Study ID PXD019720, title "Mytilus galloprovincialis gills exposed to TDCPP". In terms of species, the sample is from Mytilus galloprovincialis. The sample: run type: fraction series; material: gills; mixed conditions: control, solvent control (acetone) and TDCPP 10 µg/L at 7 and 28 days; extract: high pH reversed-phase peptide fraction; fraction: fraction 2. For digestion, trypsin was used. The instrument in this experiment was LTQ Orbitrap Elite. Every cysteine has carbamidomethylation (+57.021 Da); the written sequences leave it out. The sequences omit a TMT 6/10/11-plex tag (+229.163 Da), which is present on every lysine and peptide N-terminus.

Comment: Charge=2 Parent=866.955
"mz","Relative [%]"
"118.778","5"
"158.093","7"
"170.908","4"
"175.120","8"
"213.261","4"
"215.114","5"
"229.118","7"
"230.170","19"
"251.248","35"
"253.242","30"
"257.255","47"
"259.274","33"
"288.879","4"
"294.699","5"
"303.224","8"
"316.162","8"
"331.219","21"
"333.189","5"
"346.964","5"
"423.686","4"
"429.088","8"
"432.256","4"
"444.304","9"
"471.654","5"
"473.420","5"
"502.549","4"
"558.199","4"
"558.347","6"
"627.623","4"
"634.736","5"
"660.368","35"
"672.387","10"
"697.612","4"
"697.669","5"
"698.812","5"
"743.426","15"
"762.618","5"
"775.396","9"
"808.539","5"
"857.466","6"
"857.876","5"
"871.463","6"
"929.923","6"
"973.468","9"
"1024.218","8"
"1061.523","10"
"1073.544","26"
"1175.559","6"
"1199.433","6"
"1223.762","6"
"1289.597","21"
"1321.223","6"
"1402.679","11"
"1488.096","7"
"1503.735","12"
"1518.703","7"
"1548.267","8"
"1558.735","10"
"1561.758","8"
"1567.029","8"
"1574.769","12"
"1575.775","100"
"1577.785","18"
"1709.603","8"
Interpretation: TLNNANTDVEVTGR
Confidence: very strong, 99%
PTMs: only the fixed ones; Chemical formula: C68[13C]4H122N21[15N]O27; Backbone bonds with an ion: 11 of 13; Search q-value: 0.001; Protein match: Hemicentin (MGAL_10B039176, A0A8B6HCL2); Position in protein: 3184-3197; Protein's organism: Mytilus galloprovincialis; Measured neutral mass: 1731.895 Da
Marked peaks: 158.093 = y1-NH3 | 175.120 = y1 | 215.114 = y2-NH3 | 230.170 = tag ion | 303.224 = a1 | 316.162 = y3-NH3 | 331.219 = b1 | 333.189 = y3 | 432.256 = y4 | 444.304 = b2 | 558.347 = b3 | 660.368 = y6 | 672.387 = b4 | 743.426 = b5 | 775.396 = y7 | 857.466 = b6 | 973.468 = y9-NH3 | 1061.523 = y10 | 1073.544 = b8 | 1175.559 = y11 | 1289.597 = y12 | 1402.679 = y13